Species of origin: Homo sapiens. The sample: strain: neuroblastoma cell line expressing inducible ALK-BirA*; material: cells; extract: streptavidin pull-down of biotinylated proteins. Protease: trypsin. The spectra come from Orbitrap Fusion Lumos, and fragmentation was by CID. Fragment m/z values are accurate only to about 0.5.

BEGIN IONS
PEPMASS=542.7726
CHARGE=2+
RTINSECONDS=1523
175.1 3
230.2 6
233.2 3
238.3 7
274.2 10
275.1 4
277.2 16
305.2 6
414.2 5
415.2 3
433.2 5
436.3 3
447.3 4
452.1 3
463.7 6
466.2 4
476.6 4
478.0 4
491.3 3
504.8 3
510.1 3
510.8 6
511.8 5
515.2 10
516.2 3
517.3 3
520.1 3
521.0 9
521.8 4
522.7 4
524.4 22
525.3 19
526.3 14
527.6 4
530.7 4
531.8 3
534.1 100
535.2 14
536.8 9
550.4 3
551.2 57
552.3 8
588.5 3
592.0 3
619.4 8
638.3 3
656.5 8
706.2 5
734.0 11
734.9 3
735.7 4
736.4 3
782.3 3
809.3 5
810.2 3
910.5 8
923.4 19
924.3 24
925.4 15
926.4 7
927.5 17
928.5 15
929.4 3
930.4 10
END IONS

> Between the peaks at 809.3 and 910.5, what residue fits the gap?
The distance between the peaks is 101.2, which fits the residue mass of threonine (T), 101.0.

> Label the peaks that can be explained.
175.1 y1+, 447.3 y4+, 436.3 b1+, 551.2 b2+, 638.3 b3+, 809.3 b5+, 910.5 b6+, 552.3 b2+ 13C, 810.2 b5+ 13C

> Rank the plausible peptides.
[TMTpro]-MDSGNTR (confidence 90%)

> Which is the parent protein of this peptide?
Exocyst complex component 3 (EXOC3, O60645), residues 162 to 168.

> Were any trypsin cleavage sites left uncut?
Count: 0.

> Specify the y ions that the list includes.
y1 and y4.

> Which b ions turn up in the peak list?
b1, b2, b3, b5 and b6.